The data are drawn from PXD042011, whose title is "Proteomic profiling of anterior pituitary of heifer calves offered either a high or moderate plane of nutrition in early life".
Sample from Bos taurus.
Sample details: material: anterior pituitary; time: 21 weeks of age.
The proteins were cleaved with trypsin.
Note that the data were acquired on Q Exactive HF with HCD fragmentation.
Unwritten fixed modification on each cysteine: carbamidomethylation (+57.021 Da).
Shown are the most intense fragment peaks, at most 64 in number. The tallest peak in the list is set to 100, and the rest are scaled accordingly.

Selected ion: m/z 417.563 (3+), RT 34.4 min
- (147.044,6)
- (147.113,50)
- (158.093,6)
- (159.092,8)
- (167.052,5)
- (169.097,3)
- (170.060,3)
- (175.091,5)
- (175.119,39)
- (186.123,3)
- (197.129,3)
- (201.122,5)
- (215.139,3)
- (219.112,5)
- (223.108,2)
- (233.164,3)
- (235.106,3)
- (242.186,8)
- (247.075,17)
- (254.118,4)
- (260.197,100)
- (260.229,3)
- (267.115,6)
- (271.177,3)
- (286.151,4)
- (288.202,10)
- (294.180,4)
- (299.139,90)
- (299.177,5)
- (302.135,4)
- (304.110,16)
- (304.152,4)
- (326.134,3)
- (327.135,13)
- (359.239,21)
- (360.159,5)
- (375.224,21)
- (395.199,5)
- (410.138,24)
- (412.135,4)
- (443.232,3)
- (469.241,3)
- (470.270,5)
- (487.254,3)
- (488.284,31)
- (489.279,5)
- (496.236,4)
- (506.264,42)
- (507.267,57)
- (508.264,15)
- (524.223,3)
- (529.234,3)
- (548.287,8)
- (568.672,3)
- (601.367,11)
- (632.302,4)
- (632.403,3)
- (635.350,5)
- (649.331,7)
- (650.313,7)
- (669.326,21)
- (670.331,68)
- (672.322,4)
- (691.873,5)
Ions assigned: y(1) +R 175.119; y(2) +I 288.202; y(3) +A 359.239; y(4) +E 488.284; y(5) +L 601.367; b(2) +GK 186.123; b(5) +TEA 487.254; b(6) +Y 650.313; y(1)-NH3 158.093; y(2)-NH3 271.177; y(4)-H2O 470.270; b(2)-NH3 169.097; b(5)-H2O 469.241; b(6)-H2O 632.302
Ranking:
- GKTEAYLEAIR, probability 0.99
Molecular formula: C55H91N15O18
Backbone bonds with an ion: 7 of 10
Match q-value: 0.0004
Taxon: Bos taurus